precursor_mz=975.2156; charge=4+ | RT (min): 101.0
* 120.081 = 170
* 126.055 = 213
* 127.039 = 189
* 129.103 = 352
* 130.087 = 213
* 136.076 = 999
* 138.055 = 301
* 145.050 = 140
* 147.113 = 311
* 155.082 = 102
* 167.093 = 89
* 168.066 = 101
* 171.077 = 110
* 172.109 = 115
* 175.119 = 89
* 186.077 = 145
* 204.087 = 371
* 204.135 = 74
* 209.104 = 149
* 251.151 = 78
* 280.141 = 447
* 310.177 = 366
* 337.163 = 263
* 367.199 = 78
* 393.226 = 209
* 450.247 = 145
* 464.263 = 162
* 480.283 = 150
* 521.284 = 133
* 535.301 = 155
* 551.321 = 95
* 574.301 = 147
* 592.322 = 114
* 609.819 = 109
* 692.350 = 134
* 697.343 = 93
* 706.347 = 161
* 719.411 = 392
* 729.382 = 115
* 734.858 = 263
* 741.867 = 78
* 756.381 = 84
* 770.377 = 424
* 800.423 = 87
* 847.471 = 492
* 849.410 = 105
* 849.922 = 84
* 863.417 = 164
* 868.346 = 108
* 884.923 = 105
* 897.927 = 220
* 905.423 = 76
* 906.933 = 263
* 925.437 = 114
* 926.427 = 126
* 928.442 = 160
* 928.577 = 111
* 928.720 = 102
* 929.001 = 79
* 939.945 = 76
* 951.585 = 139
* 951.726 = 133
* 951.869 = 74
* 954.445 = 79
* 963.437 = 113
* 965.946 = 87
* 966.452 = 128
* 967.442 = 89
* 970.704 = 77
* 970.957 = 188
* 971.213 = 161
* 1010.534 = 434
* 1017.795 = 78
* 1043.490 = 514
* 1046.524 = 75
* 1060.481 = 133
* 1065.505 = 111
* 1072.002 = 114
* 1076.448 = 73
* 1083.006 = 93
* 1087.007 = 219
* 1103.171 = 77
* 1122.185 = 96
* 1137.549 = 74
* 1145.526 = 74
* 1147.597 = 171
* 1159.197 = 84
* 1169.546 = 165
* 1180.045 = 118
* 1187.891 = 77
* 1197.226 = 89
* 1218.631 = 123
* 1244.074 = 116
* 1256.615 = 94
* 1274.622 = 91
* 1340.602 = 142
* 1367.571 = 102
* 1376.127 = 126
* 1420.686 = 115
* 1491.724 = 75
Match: AAHLAAH[Carbamidomethyl]AQASTSHGAWSPGYGGYASDAHYGAPAAGLYK, outside chance / AAH[Carbamidomethyl]LAAHAQASTSHGAWSPGYGGYASDAHYGAPAAGLYK, outside chance / [Carbamidomethyl]-AAHLAAHAQASTSHGAWSPGYGGYASDAHYGAPAAGLYK, outside chance
Positional isomers that this scan does not fully resolve.
Neutral mass: 3896.833 Da
Identified fragments under the best match: {"129.103": "y1-H2O", "130.087": "y1-NH3", "136.076": "Imm-Y", "147.113": "y1", "155.082": "PG internal", "209.104": "AH internal", "251.151": "HL internal", "280.141": "b3", "310.177": "y2", "337.163": "AAH[Carbamidomethyl] internal", "393.226": "b4", "450.247": "LAAH[Carbamidomethyl] internal", "464.263": "b5", "480.283": "y4", "535.301": "b6", "551.321": "y5", "574.301": "y11^2", "609.819": "y12^2", "697.343": "b14-H2O^2", "706.347": "b14^2", "719.411": "y7", "729.382": "b7", "734.858": "b15^2", "770.377": "b16^2", "800.423": "b8", "847.471": "y9", "863.417": "b17^2", "884.923": "y18^2", "897.927": "b18-H2O^2", "905.423": "y36^4", "906.933": "b18^2", "963.437": "b29^3", "966.452": "y19^2", "970.704": "parent-H2O^4", "970.957": "parent-NH3^4", "971.213": "parent-NH3^4+i", "1010.534": "y10", "1017.795": "b30^3", "1043.490": "y21^2", "1060.481": "b32^3", "1065.505": "b21^2", "1087.007": "y22^2", "1145.526": "y34^3", "1147.597": "y11", "1159.197": "b36^3", "1180.045": "y23^2", "1218.631": "y12", "1244.074": "y25^2", "1256.615": "b13-H2O", "1274.622": "b13", "1340.602": "b27^2", "1376.127": "b28^2", "1420.686": "y14", "1491.724": "y15"}

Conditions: The sample was obtained from Bombyx mori. Recorded for this sample: extract: HILIC glycopeptide enrichment, trypsin in-solution digest. The proteins were cleaved with trypsin. Spectra were recorded on Q Exactive HF using HCD fragmentation.